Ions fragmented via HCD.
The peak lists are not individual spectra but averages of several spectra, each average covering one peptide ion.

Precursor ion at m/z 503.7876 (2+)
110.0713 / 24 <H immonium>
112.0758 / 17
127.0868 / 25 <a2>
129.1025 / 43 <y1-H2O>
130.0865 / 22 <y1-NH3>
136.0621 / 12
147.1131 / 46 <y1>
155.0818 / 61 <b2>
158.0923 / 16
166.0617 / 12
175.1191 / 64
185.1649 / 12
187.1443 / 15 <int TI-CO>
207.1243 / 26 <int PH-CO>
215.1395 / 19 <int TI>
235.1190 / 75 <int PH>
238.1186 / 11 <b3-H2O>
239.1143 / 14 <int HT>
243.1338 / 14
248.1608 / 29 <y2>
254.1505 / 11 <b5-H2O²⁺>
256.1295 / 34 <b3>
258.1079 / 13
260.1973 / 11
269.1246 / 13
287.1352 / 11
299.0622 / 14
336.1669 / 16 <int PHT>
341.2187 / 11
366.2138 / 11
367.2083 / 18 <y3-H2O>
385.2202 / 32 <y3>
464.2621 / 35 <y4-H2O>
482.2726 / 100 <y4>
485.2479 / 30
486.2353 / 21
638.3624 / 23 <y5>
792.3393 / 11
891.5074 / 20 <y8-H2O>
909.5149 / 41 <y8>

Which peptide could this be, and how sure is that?
PGTIK(fo)PHTK 0.99

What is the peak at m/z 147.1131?
m/z 147.1131 is labelled y1, which refers to the last residue (K), charge 1+.

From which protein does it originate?
Elongation factor Tu 2 (tufB, P0CE48), residues 296 to 304 (shared; other genes: 1).

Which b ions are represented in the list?
b2 and b3.